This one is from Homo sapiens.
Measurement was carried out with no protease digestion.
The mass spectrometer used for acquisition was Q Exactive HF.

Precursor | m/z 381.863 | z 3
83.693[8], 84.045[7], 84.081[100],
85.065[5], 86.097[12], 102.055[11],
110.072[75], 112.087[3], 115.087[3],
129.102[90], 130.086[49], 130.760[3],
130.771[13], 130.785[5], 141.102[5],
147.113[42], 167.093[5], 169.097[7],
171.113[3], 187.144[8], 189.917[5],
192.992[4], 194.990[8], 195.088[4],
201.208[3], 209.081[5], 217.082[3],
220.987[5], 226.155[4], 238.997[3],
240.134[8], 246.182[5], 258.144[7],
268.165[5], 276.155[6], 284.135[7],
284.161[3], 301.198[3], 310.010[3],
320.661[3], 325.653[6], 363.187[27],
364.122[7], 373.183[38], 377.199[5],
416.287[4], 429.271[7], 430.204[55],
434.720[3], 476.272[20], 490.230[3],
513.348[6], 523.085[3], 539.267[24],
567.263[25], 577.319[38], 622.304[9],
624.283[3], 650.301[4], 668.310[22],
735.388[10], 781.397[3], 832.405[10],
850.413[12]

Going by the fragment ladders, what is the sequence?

The precursor, m/z 381.863 with charge state 3+, has neutral mass 1142.567 Da.

y series, C-terminal residue first, counted from water plus a proton (19.018):
y1 147.113: +128.095 = K
y2 276.155: +129.042 = E
y3 363.187: +87.032 = S
y4 476.272: +113.085 = L/I
y5 577.319: +101.047 = T
Remainder from the last y ion to MH+: 566.26 = a gap that this step does not resolve

The b ladder begins at 1.007 (a proton) and is read from the N-terminus:
b? 373.183: +372.176 = tentatively W + W
b? 430.204: +57.021 = G
b? 567.263: +137.059 = H
b? 668.310: +101.047 = T
b? 781.397: +113.087 = L/I
Delta mass, final b ion to full peptide (MH+ minus water): 344.17 = a gap that this step does not resolve

From these steps alone: [372.176]GHTLSEK. L stands for leucine or isoleucine, which have the same mass.

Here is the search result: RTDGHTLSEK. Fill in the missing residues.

RTD accounts for the 372.176 gap (calc. 372.176).
The peptide's calculated mass is 1142.568 Da.

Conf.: 99%
Ions assigned:
| m/z | ion |
|---|---|
| 84.045 | imm E-H2O |
| 84.081 | imm K-NH3 |
| 86.097 | imm L/I |
| 102.055 | imm E |
| 110.072 | imm H |
| 112.087 | imm R-NH3 |
| 129.102 | y1-H2O+ |
| 130.086 | y1-NH3+ |
| 147.113 | y1+ |
| 167.093 | internal GH-CO |
| 195.088 | internal GH |
| 217.082 | internal TD |
| 258.144 | y2-H2O+ |
| 276.155 | y2+ |
| 284.135 | b5++ |
| 325.653 | b6-H2O++ |
| 363.187 | y3+ |
| 373.183 | b3+ |
| 377.199 | y7-H2O++ |
| 430.204 | b4+ |
| 434.720 | b8++ |
| 476.272 | y4+ |
| 490.230 | b9-H2O++ |
| 539.267 | a5+ |
| 567.263 | b5+ |
| 577.319 | y5+ |
| 650.301 | b6-H2O+ |
| 668.310 | b6+ |
| 781.397 | b7+ |
| 850.413 | b8-H2O+ |